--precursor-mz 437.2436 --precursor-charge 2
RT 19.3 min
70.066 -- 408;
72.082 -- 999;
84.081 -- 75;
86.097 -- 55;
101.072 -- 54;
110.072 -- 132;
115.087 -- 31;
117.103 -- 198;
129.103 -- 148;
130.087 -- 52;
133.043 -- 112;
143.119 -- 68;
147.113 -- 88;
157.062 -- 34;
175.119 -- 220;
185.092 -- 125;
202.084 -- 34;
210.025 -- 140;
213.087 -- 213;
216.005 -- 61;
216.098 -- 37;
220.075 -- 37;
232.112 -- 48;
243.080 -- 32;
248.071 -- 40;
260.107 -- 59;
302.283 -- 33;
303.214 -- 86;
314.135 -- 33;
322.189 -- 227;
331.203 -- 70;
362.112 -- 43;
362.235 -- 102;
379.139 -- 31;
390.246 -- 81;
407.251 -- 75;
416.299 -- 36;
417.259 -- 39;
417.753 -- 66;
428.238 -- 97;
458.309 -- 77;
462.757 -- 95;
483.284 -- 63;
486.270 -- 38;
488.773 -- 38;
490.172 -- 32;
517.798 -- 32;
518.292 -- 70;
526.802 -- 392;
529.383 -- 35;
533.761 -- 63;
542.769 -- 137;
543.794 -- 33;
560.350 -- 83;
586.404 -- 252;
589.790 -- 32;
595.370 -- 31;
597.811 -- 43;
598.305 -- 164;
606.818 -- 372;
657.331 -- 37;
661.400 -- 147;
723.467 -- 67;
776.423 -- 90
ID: PDTGISKR
Est. probability: 98%
PTMs: none; Theoretical neutral mass: 872.4716 Da; Share of listed intensity explained: 26%; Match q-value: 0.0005; Protein match: Histone H2B (Esi_0037_0094, D7FWI8); Neutral mass: 872.473 Da; Termini: one end was not made by the enzyme
Peaks accounted for:
mz,ion
70.066,imm P
84.081,imm K-NH3
86.097,imm L/I
175.119,y1
185.092,a2
213.087,b2
303.214,y2
314.135,b3
331.203,y6²⁺
390.246,y3
428.238,prec-H2O²⁺
560.350,y5
661.400,y6
776.423,y7

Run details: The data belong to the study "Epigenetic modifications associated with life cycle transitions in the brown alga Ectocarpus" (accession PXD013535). The sample was sourced from Ectocarpus siliculosus. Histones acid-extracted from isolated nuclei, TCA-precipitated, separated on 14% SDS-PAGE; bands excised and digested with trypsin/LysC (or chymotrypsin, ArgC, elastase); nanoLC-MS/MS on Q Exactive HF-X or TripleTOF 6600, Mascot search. Sample conditions: strain: Ec32; material: histones from isolated nuclei; extract: acid-extracted histones, SDS-PAGE gel band, protease digest. The digest was prepared with trypsin. The spectra come from Q Exactive HF-X, and fragmentation was by HCD.